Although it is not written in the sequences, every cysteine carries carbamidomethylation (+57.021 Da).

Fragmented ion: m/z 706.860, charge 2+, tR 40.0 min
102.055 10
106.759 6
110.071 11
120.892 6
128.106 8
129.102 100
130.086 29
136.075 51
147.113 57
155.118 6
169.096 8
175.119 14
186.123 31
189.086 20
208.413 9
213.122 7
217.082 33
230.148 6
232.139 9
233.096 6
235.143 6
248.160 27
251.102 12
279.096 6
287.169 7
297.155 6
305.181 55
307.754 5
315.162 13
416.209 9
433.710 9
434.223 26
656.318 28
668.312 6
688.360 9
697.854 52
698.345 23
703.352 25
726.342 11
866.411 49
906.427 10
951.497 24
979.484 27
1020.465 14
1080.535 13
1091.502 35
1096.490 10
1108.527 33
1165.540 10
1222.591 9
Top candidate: (+42.01)-LNRYNYIEGTK
Probability: 80%
Matched peaks: 102.06 (imm E), 128.11 (a1), 129.10 (y1-H2O), 130.09 (y1-NH3), 136.08 (imm Y), 147.11 (y1), 230.15 (y2-H2O), 248.16 (y2), 287.17 (y3-H2O), 305.18 (y3), 416.21 (y4-H2O), 433.71 (b6++), 434.22 (y4), 697.85 (prec-H2O++), 698.35 (prec-NH3++), 703.35 (b5), 866.41 (b6), 951.50 (a7), 979.48 (b7), 1091.50 (b8-NH3), 1108.53 (b8)

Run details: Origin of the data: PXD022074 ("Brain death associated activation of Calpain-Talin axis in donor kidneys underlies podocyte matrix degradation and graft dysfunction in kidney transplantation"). Sample species: Homo sapiens. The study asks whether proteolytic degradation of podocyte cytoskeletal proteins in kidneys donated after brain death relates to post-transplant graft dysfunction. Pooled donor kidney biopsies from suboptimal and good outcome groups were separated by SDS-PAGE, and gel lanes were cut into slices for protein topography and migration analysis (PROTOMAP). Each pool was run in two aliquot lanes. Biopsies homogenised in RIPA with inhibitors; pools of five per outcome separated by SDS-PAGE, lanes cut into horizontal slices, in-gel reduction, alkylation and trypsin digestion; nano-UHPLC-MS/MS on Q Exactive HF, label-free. Recorded for this sample: run type: fraction series; material: kidney cortex biopsy, pooled; fraction: gel slice 13. Protease used: trypsin. MS/MS acquired on Q Exactive HF.